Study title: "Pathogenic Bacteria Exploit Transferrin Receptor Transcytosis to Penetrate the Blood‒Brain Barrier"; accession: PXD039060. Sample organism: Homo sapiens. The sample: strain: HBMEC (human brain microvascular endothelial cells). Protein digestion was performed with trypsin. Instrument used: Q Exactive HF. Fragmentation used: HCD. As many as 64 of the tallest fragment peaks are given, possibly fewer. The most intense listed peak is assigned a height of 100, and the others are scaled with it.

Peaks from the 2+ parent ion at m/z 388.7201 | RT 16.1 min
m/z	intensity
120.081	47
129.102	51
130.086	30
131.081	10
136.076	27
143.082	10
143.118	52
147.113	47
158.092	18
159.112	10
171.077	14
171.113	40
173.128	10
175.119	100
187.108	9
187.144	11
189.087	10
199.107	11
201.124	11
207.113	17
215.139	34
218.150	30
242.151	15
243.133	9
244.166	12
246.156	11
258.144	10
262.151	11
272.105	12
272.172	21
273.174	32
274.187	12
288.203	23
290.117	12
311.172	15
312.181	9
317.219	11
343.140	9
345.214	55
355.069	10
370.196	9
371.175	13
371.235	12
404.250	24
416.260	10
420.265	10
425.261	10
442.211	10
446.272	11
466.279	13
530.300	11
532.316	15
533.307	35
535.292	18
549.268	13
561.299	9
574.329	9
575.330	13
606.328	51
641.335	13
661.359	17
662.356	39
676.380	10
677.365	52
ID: VAAMSVAK
Assignment confidence: very strong
Also possible: nothing close
Mass error: -0.7 ppm
Explained intensity: 36%
Backbone bonds with an ion: 7 of 7
Matched peaks: 129.10 [y1-H2O], 130.09 [y1-NH3], 143.12 [a2], 147.11 [y1], 171.11 [b2], 201.12 [y2-NH3], 218.15 [y2], 242.15 [b3], 258.14 [int(SVA)], 272.11 [int(AMS-H2O)], 290.12 [int(AMS)], 317.22 [y3], 404.25 [y4], 442.21 [b5-H2O], 535.29 [y5], 606.33 [y6], 677.37 [y7]